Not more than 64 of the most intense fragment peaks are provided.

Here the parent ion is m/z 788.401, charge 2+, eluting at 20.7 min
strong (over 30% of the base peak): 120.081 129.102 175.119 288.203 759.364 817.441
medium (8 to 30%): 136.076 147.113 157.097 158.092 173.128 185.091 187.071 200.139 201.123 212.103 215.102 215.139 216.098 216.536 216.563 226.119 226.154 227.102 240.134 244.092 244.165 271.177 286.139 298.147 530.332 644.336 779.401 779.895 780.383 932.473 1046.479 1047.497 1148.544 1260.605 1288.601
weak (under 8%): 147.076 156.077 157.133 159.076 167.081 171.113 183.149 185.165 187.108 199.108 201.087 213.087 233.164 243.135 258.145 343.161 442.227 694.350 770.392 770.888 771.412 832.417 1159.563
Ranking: {"LGTRSEDGTEIEIR": "99%"}
Modified residues: none
Chemical formula: C64H110N20O26
Calculated monoisotopic mass: 1574.7900 Da
Share of listed intensity explained: 47%
Bond coverage: 8 of 13
Protein match: Eukaryotic translation initiation factor 3 subunit F (AA0117_g10917, A0A177D520)
Observed mass: 1574.787 Da
Cleavage: one end was not made by the enzyme
Annotation: y2 288.203, y1 175.119, b7 759.364, y7 817.441, b12 1288.601, b10 1046.479, y10 1148.544, precursor-17^2 779.895, y4 530.332, y8 932.473, precursor-18^2 779.401, b6 644.336, a3 244.165, a12 1260.605, int. EI-28 215.139, y2-17 271.177, y1-17 158.092, int. GT 159.076, int. EI 243.135, y12-18^2 694.350, b11 1159.563, b2 171.113

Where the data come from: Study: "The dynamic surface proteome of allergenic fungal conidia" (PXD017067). Sample details: organism: Alternaria alternata; material: resting conidia. Proteins were subjected to digestion with trypsin. The experiment used Q Exactive as its mass spectrometer.